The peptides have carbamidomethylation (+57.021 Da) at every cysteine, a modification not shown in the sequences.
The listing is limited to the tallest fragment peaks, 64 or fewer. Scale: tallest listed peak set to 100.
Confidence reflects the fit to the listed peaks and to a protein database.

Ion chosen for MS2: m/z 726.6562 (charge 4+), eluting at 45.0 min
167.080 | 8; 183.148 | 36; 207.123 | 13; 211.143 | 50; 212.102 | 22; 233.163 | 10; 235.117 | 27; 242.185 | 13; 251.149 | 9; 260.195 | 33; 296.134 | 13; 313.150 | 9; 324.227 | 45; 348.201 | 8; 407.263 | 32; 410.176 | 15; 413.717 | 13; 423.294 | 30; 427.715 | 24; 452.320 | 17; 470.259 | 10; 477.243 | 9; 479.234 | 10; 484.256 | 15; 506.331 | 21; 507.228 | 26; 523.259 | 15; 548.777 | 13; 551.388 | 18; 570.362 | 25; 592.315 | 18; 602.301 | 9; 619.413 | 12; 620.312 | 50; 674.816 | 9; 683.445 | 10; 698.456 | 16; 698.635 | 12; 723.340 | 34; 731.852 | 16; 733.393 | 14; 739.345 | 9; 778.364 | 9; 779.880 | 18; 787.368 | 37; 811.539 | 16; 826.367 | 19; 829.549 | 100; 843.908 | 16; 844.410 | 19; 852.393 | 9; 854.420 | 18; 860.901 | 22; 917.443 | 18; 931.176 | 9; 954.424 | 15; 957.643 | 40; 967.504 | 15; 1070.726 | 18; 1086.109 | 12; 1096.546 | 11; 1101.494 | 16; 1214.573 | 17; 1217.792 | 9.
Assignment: IPNTGHLPHIESFDQFIKPLIVFLK
Chance of being right: 98%
Modified residues: none
Calculated mass: 2902.6109 Da
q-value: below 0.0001
From protein: Peptidase family S33-like protein (Fjoh_2626, A5FGM2)
Location: 305-329
Species: Flavobacterium johnsoniae
Neutral mass: 2902.596 Da
Residues whose order the peaks leave open: I1-P2, N3-H6, P8-H9, I10-D14, P19-L20, L24-K25
Annotation: a2 183.148, int PH-CO 207.123, b2 211.143, int PN 212.102, int PH 235.117, y2-H2O 242.185, int HL 251.149, y2 260.195, int TGH 296.134, int PNT 313.150, int PLI 324.227, int HLP 348.201, y3 407.263, int NTGH 410.176, int PLIV 423.294, int IKPL 452.320, int PHIE 477.243, b9^2+ 484.256, y4 506.331, int PNTGH 507.228, int PLIVF 570.362, a6 592.315, b6-H2O 602.301, y5 619.413, b6 620.312, int PLIVFL 683.445, b7 733.393, b14^2+ 779.880, y7 829.549, b15^2+ 843.908, b15^2+ M+1 844.410, b16^2+ 917.443, y8 957.643, b9 967.504, y9 1070.726, y18^2+ 1086.109, y10 1217.792

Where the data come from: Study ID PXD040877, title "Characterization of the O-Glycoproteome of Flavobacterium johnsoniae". In terms of species, the sample is from Flavobacterium johnsoniae UW101. Recorded for this sample: strain: UW101; material: soluble fraction; extract: SDS-PAGE gel bands, trypsin digest. Digested with trypsin. Instrument of acquisition: Orbitrap Fusion Lumos.